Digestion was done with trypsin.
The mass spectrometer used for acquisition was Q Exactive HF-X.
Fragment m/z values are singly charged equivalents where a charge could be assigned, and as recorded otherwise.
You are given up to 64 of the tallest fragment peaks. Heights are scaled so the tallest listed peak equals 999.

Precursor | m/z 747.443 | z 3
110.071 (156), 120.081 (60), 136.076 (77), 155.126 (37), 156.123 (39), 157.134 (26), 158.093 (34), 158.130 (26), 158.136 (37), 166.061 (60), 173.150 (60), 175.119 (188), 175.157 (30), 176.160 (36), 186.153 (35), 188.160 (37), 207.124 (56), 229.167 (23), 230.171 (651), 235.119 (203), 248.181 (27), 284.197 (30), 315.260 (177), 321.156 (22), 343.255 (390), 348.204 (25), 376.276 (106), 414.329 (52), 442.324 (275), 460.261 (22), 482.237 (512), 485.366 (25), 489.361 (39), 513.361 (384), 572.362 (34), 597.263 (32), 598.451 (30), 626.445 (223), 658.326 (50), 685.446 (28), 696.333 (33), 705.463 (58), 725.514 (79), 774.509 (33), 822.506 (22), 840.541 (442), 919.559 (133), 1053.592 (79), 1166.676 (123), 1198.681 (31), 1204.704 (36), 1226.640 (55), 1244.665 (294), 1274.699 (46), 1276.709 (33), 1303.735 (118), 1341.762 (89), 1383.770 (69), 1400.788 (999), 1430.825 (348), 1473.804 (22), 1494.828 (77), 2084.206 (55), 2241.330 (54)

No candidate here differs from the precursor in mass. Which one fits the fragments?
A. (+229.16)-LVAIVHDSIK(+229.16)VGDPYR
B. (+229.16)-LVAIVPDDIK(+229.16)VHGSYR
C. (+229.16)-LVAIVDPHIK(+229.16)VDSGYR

Candidate C, (+229.16)-LVAIVDPHIK(+229.16)VDSGYR. Matched b and y fragment ions: 6 for A, 8 for B and 14 for C.

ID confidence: 0.99
Fragment annotation: {"110.071": "immonium H", "136.076": "immonium Y", "158.093": "y1-NH3", "175.119": "y1", "207.124": "int. PH-CO", "230.171": "cleaved tag", "235.119": "int. PH", "284.197": "int. VAI", "315.260": "a1", "321.156": "y2-NH3", "343.255": "b1", "348.204": "int. PHI", "414.329": "a2", "442.324": "b2", "482.237": "y4", "485.366": "a3", "513.361": "b3", "572.362": "int. K(+229.16)VD", "597.263": "y5", "598.451": "a4", "626.445": "b4", "685.446": "int. IK(+229.16)VD", "696.333": "y6", "705.463": "int. PHIK(+229.16)", "725.514": "b5", "840.541": "b6", "919.559": "int. PHIK(+229.16)VD", "1053.592": "y7", "1166.676": "y8", "1303.735": "y9", "1383.770": "y10-NH3", "1400.788": "y10"}